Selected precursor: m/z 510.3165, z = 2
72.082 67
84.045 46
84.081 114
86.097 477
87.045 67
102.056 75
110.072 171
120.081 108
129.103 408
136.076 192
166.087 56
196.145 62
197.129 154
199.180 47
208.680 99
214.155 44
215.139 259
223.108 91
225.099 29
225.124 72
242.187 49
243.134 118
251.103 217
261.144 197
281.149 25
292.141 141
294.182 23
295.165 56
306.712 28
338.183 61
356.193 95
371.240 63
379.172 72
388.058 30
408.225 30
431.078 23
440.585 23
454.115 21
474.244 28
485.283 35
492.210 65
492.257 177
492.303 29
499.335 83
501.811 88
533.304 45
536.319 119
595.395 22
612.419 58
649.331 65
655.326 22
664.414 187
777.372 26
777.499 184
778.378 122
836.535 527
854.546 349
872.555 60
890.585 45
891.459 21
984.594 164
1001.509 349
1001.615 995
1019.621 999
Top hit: ELIKKNKF
Confidence: 99%
Error: +0.9 ppm; Bond coverage: 7 of 7; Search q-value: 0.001; Observed mass: 1018.618 Da
Peaks accounted for:
84.045,imm. E-H2O
84.081,imm. K-NH3
86.097,imm. L/I
102.056,a1
120.081,imm. F
166.087,y1
215.139,a2
225.124,b2-H2O
243.134,b2
294.182,y2
371.240,int KKN
408.225,y3
499.335,int KKNK
536.319,y4
664.414,y5
777.499,y6
836.535,b7-H2O
854.546,b7
890.585,y7
1019.621,prec

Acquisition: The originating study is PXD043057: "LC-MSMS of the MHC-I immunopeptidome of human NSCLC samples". Origin (species): Homo sapiens. These are peptides measured without any protease digest. Spectra were acquired on orbitrap.